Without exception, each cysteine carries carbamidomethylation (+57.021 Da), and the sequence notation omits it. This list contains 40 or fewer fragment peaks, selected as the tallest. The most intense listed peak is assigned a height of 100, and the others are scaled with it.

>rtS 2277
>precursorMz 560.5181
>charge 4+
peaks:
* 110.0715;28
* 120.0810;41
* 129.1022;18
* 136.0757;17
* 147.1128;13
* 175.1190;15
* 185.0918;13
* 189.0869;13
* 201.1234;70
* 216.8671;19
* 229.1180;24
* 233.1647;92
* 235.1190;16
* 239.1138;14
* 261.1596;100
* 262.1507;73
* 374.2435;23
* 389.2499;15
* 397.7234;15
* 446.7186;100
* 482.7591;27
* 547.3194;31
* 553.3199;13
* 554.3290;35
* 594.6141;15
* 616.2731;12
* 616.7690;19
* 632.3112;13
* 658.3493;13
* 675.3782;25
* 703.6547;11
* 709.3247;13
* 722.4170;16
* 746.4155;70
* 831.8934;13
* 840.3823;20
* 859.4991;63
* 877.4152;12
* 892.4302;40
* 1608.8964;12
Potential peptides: {"LDNPHTAAGIQGSHSTGAFDSR": "highly likely"}
Formula: C93H143N31O34 | Monoisotopic mass: 2238.0414 Da | Share of listed intensity explained: 29% | Cleavages seen: 7 of 21 | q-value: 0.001 | Protein: Uncharacterized protein (A0A0F7SUM1) | Protein positions: 79-100 | Organism: Phaffia rhodozyma | Measured neutral mass: 2238.043 Da | Order taken from the database: N3-H5, T6-G9, I10-H14, S15-D20
What each peak is: imm H 110.0715 | imm F 120.0810 | y1 175.1190 | a2 201.1234 | b2 229.1180 | y2 262.1507 | y12-H2O(2+) 616.2731 | y12-NH3(2+) 616.7690 | y21(3+) 709.3247 | y17(2+) 831.8934 | y8 840.3823 | b9 877.4152

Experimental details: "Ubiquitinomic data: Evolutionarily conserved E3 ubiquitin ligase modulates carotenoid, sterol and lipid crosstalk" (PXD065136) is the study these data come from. The sample material stems from Phaffia rhodozyma. Conditions of this sample: strain: CBS 6938; genotype: wild type; material: cells; time: 12 h culture; extract: K-ε-GG ubiquitin remnant peptide enrichment. The digestion used trypsin. Fragmentation: HCD; instrument: Q Exactive HF-X.